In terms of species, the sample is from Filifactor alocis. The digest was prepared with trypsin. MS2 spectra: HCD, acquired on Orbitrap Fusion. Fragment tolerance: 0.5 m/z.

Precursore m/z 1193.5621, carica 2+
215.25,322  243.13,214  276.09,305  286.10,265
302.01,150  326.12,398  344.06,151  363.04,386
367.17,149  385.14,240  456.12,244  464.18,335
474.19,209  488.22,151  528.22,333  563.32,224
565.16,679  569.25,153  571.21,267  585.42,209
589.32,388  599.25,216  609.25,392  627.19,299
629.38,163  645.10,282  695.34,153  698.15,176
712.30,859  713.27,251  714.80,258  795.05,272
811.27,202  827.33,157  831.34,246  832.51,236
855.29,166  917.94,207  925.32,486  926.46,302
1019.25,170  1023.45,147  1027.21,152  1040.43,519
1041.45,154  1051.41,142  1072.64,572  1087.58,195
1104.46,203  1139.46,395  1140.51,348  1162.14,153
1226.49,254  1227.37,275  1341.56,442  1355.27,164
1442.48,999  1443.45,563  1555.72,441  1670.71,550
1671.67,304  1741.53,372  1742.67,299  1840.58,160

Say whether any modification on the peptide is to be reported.
Nope.

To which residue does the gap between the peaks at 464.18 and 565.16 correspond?
The spacing comes out at 100.98. That corresponds to threonine (T), residue mass 101.05.

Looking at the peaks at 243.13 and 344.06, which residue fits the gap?
Gap: 100.93 | Match: threonine (T) | Residue mass: 101.05

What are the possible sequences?
1) EITDSVADITDSVDNVFTTSEK, firm, 99%

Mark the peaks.
1442.48: y13; 712.30: y6; 565.16: y5; 1072.64: y20^2; 1443.45: y13 M+1; 1670.71: y15; 1040.43: y9; 925.32: y8; 1341.56: y12; 1555.72: y14; 326.12: b3-H2O; 1139.46: y10; 363.04: y3; 1140.51: y10 M+1; 464.18: y4; 528.22: b5-H2O; 276.09: y2; 1671.67: y15 M+1; 926.46: y8 M+1; 627.19: b6-H2O; 645.10: b6; 1226.49: y11; 713.27: y6 M+1; 831.34: b8; 243.13: b2; 811.27: y7; 698.15: b7-H2O; 1041.45: y9 M+1; 695.34: y6-NH3; 344.06: b3; 1023.45: y9-NH3

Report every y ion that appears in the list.
y2, y3, y4, y5, y6, y7, y8, y9, y10, y11, y12, y13, y14, y15 and y20.

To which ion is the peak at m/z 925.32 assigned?
Peak m/z 925.32 -> y8: the last 8 residues (NVFTTSEK), charge 1+.

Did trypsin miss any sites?
Missed cleavages: none.

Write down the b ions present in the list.
b2, b3, b6 and b8.